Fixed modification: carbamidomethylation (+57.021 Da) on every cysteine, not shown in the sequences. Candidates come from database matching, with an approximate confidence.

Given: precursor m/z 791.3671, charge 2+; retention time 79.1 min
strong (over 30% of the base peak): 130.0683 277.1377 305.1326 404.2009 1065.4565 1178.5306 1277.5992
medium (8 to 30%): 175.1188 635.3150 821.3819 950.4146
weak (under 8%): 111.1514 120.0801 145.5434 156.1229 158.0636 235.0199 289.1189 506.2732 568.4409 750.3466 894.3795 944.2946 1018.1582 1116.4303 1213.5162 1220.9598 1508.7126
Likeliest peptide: [+26.0157]-MFVLDEADEMLSR - high, 85%; or something unlisted - very low, 15%
Modifications: an acetaldehyde adduct on the N-terminus; Calculated mass: 1580.7215 Da; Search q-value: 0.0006; Observed mass: 1580.720 Da
Fragment matches: 120.0801 is F immonium, 130.0683 is a1, 158.0636 is b1, 175.1188 is y1, 277.1377 is a2, 305.1326 is b2, 404.2009 is b3, 506.2732 is y4, 635.3150 is y5, 750.3466 is y6, 821.3819 is y7, 950.4146 is y8, 1065.4565 is y9, 1178.5306 is y10, 1277.5992 is y11

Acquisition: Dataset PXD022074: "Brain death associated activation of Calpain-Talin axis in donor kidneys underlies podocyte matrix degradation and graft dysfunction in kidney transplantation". Species sampled: Homo sapiens. Recorded for this sample: run type: fraction series; material: kidney cortex biopsy, pooled; fraction: gel slice 14. The peptides result from digestion with trypsin. Analysis was carried out on Q Exactive HF.